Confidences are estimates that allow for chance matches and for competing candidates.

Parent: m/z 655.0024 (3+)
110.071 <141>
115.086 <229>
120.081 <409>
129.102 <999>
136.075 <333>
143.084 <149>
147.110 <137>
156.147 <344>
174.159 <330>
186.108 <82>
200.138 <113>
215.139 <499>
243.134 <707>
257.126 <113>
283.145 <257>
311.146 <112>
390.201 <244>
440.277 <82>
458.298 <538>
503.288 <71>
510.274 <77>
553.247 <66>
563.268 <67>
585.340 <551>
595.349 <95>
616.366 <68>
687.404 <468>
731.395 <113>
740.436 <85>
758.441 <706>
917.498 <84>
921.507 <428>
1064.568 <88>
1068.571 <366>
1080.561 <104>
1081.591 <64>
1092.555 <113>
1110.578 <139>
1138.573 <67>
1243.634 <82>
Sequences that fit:
1. AANIVNHYYSVDLLNEK: 99%
Chemical formula: C88H135N23O28
Calculated mass: 1961.9847 Da
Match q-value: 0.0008
Identified fragments: y1 (147.110) | y3 (390.201) | y4 (503.288) | y5 (616.366) | y6 (731.395) | y8 (917.498) | y9 (1080.561) | y10 (1243.634) | b2 (143.084) | b3 (257.126) | y1-H2O (129.102) | a2 (115.086) | immonium H (110.071) | immonium Y (136.075)

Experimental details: Cleaved with trypsin.